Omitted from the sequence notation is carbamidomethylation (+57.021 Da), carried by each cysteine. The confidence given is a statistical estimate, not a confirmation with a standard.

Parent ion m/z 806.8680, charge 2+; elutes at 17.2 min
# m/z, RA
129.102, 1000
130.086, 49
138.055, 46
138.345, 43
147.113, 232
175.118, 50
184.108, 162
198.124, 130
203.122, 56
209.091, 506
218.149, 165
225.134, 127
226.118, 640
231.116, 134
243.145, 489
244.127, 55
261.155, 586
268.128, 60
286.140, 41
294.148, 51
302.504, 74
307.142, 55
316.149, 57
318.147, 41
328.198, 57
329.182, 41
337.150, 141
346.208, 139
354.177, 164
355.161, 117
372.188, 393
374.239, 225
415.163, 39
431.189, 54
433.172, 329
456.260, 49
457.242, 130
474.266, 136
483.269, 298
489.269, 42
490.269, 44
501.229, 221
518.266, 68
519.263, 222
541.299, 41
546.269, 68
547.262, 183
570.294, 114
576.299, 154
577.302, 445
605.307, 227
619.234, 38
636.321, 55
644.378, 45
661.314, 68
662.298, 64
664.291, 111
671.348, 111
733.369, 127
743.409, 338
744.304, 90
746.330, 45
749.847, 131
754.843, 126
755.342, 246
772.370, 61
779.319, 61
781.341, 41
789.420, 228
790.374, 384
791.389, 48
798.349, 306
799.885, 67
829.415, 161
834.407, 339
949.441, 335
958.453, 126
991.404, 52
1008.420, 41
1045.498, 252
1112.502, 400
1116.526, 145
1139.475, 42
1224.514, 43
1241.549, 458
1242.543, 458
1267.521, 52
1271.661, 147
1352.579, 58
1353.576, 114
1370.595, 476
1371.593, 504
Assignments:
y1 +K: 147.11
y2 +A: 218.15
y3 +Q: 346.21
y4 +Q: 474.27
y5 +M: 605.31
y6 +Q: 733.37
y7 +T: 834.41
y8 +D: 949.44
y9 +Y: 1112.50
y10 +E: 1241.55
y11 +E: 1370.60
y12^2+ +K: 749.85
b2 +NK: 243.15
b3 +E: 372.19
b4 +E: 501.23
b5 +Y: 664.29
b6 +D: 779.32
b8 +TQ: 1008.42
b9 +M: 1139.48
b10 +Q: 1267.52
y1-18: 129.10
y1-17: 130.09
y3-18: 328.20
y3-17: 329.18
y4-17: 457.24
y10-17: 1224.51
y11-18: 1352.58
y11-17: 1353.58
b2-18: 225.13
b2-17: 226.12
b3-18: 354.18
b3-17: 355.16
b8-17: 991.40
p-17^2+: 798.35
y10 M+1: 1242.54
y11 M+1: 1371.59
Candidate sequences:
  NKEEYDTQMQQAK (confidence 0.99)
Elemental formula: C66H105N19O26S
Measured neutral mass: 1611.721 Da
Residues the ladder does not order: none

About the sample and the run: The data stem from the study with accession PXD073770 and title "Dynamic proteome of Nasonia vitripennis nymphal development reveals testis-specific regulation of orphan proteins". Sample organism: Nasonia vitripennis. Cleaved with trypsin. The mass spectrometer was Q Exactive HF.